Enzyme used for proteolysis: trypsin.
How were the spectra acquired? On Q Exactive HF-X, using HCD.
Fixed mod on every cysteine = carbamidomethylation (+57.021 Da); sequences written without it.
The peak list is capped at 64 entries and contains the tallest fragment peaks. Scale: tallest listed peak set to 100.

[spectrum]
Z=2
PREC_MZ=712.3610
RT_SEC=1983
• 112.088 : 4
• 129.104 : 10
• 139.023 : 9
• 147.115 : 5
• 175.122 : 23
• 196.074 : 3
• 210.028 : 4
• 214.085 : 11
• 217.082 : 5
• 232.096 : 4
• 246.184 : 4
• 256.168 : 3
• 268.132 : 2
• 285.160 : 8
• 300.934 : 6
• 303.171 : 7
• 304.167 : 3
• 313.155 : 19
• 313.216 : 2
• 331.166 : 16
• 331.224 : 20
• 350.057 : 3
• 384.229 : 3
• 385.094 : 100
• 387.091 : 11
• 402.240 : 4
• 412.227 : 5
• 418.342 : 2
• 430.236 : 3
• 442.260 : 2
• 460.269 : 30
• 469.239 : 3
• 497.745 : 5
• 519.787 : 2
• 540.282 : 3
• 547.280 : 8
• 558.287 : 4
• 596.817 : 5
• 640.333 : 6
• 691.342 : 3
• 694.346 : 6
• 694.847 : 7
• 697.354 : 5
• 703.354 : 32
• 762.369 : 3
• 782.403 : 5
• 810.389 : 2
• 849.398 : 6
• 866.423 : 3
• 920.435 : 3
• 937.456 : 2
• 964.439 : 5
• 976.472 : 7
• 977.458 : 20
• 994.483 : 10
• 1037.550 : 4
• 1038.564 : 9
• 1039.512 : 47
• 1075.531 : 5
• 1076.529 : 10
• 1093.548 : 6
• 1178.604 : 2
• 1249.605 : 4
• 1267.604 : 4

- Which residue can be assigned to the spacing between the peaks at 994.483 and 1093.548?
  The residue matching the gap of 99.065 is valine (V), residue mass 99.068.

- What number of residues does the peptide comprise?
  It contains 14 residues.

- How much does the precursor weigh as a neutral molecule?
  1422.707 Da, found by subtracting 1.00728 from the m/z and multiplying the difference by 2.

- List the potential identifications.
  * GSSVVGASGFDERR [confident, 99%]

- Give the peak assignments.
  - 175.12: y1 +R
- 331.22: y2 +R
- 460.27: y3 +E
- 866.42: y7
- 937.46: y8 +A
- 994.48: y9 +G
- 497.75: y9++
- 1093.55: y10 +V
- 547.28: y10++
- 596.82: y11++ +V
- 640.33: y12++ +S
- 232.10: b3 +GSS
- 331.17: b4 +V
- 430.24: b5 +V
- 558.29: b7 +GA
- 964.44: b11
- 1249.61: b13 +ER
- 313.22: y2-H2O
- 442.26: y3-H2O
- 762.37: y6-NH3
- 849.40: y7-NH3
- 920.44: y8-NH3
- 976.47: y9-H2O
- 977.46: y9-NH3
- 1075.53: y10-H2O
- 1076.53: y10-NH3
- 214.09: b3-H2O
- 313.16: b4-H2O
- 412.23: b5-H2O
- 469.24: b6-H2O
- 540.28: b7-H2O
- 303.17: a4
- 402.24: a5
- 703.35: p-H2O++
- 256.17: int VVG
- 112.09: immonium R-NH3

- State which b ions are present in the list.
  b3, b4, b5, b7, b11 and b13.

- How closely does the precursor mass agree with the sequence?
  The deviation from the calculated m/z of 712.3499 is +15.6 ppm.

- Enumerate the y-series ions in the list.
  y1, y2, y3, y7, y8, y9, y10, y11 and y12.